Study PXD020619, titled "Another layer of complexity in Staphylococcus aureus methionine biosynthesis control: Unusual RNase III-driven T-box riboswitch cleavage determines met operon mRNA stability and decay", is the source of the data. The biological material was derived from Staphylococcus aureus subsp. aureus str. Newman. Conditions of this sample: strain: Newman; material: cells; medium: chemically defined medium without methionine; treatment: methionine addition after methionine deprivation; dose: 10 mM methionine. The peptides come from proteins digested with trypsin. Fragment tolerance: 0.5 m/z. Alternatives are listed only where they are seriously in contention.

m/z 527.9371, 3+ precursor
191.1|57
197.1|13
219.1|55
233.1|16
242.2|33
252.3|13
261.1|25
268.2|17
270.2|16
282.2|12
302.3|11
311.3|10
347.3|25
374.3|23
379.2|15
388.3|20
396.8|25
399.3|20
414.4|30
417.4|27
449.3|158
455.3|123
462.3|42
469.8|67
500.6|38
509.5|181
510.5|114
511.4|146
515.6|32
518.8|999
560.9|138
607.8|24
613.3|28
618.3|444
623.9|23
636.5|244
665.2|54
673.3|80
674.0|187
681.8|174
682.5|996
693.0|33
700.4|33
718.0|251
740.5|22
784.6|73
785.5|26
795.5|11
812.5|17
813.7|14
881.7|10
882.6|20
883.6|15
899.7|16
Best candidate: FAQDVTQAR[Label:13C(6)15N(4)]DEVGK[Label:13C(6)15N(2)]
Probability correct: 0.99
Elemental formula: C54[13C]12H106N14[15N]6O24; Monoisotopic mass: 1580.7914 Da; Share of listed intensity explained: 51%; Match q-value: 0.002; From protein: Chromosome partioning ParB family protein (NWMN_2609, A0A0H3KJC5); Species: Staphylococcus aureus; Precursor neutral mass: 1580.789 Da
Fragment annotation: y7 2+ = 396.8 | y9 2+ = 511.4 | y10 2+ = 560.9 | y11 2+ = 618.3 | y12 2+ = 682.5 | y12 3+ = 455.3 | y13 2+ = 718.0 | b2 = 219.1 | b3 = 347.3 | b4 = 462.3 | b11 2+ = 636.5 | y12-H2O 3+ = 449.3 | a2 = 191.1